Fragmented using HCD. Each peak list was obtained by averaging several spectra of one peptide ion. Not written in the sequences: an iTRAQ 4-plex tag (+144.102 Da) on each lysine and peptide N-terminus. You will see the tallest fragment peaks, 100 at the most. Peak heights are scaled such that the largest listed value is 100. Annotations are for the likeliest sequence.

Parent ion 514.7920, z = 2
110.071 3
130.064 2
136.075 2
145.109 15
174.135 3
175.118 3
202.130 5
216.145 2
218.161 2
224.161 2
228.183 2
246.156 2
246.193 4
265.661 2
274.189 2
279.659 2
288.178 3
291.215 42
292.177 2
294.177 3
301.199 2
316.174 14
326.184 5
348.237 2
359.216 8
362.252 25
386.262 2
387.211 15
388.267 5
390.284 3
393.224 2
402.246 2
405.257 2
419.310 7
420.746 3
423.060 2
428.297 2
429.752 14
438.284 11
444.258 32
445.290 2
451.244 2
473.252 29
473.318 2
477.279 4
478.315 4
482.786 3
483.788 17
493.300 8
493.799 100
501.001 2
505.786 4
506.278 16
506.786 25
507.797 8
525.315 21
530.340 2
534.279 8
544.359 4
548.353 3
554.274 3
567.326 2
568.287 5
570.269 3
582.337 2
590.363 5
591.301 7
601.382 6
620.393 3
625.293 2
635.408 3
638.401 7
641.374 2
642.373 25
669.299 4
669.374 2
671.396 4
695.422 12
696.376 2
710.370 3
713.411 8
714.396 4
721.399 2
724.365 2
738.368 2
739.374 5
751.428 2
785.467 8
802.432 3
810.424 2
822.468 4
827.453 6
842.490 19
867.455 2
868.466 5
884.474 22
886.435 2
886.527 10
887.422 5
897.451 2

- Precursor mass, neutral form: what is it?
  1027.569 Da, i.e. (m/z − 1.00728) × 2.

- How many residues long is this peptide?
  Residue count: 7.

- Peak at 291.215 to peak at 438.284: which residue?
  The spacing comes out at 147.069. That corresponds to phenylalanine (F), residue mass 147.068.

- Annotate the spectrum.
  145.109 intact tag, 174.135 a1, 202.130 b1, 274.189 y1-NH3, 288.178 a2, 291.215 y1, 316.174 b2, 359.216 a3, 387.211 b3, 438.284 y2, 505.786 precursor-H2O++, 506.278 precursor-NH3++, 534.279 b4, 591.301 b5, 642.373 y4, 710.370 a6, 713.411 y5, 738.368 b6, 810.424 y6-NH3, 827.453 y6

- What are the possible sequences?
  GNAFGFK
ID confidence: 99%